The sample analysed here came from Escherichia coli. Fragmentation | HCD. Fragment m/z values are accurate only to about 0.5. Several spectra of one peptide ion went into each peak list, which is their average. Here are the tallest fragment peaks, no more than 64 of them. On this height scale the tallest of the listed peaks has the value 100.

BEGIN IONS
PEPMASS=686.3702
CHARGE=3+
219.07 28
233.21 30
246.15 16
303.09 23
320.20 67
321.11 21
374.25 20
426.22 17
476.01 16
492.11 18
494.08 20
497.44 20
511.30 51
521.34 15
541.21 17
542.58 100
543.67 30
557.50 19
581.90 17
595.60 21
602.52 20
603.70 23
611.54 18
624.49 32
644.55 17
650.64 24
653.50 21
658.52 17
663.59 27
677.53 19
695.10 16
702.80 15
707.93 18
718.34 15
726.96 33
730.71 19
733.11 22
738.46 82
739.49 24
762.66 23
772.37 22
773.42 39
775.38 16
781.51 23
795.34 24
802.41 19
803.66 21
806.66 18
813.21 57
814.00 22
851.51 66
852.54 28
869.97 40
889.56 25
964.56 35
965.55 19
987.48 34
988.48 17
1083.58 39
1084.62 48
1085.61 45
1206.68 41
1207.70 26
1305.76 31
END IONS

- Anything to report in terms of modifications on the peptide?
  Modified: yes (oxidation on M7).

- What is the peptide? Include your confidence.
  TAFITAM[+15.9949]VNQLLNIHAGAR
Estimated probability: 0.99
Next best: none in contention

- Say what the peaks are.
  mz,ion
246.15,y2
320.20,b3
374.25,y4
426.22,y8^2 or b8^2
511.30,y5
542.58,y15^3
603.70,b11^2 or y11^2
624.49,y6
653.50,y12^2
726.96,y13^2
738.46,y7
739.49,y7 M+1
762.66,y14^2
813.21,y15^2
851.51,y8 or b8
869.97,y16^2
964.56,y9
1206.68,y11 or b11
1305.76,y12

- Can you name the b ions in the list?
  b3.

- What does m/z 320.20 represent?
  Peak m/z 320.20 -> b3: the first 3 residues (TAF), charge 1+.